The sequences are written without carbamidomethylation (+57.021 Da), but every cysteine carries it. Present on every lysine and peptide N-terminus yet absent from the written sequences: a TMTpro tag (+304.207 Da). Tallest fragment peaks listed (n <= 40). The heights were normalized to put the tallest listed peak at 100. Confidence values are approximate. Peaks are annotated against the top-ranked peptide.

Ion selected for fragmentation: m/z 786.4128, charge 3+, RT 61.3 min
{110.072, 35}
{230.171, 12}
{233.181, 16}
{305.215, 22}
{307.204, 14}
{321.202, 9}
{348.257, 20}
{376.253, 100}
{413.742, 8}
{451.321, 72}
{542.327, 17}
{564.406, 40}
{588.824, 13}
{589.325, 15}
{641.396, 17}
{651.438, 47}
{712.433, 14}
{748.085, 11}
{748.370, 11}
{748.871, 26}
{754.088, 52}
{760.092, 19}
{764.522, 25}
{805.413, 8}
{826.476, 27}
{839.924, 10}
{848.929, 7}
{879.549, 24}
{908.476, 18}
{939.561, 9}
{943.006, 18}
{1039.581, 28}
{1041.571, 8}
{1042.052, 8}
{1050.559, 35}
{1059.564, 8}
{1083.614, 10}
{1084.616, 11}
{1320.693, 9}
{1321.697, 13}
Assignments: immonium H (110.072), whole tag (305.215), a1 (348.257), b1 (376.253), y1 (451.321), b3-H3PO4 (542.327), y2 (564.406), y7 2+ (588.824), y7 2+ iso1 (589.325), b4-H3PO4 (641.396), y3 (651.438), b5-H3PO4 (712.433), b12-H3PO4 2+ (748.370), y4 (764.522), b6-H3PO4 (826.476), y5 (879.549), b7-H3PO4 (939.561), y6 (1039.581), b9-H3PO4 (1083.614), b9-H3PO4 iso1 (1084.616), y9 (1320.693), y9 iso1 (1321.697)
Best hit: APS(ph)VANIGSHCDLSLK 0.99
Mods: phosphorylation on S3 | Elemental formula: C86[13C]14H168N23[15N]4O33PS | Monoisotopic mass: 2356.2107 Da | Backbone bonds with an ion: 9 of 15 | Protein match: Filamin-A (Flna, Q8BTM8) | Organism: Mus musculus | Precursor neutral mass: 2356.217 Da | Stretches of unproven order: P2-I7, G8-S9

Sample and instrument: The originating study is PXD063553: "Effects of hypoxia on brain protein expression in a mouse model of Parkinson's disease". Sampled organism(s): Mus musculus. Sample details: strain: C57BL/6J; material: substantia nigra; extract: phosphopeptide enrichment (Fe-NTA); method: TMTpro multiplex, Orbitrap LC-MS/MS; mixed conditions: alpha-synuclein monomer or preformed fibril injection, normoxia (21% oxygen) or hypoxia (11% oxygen). Protein digestion was performed with trypsin. How were the ions fragmented? By HCD.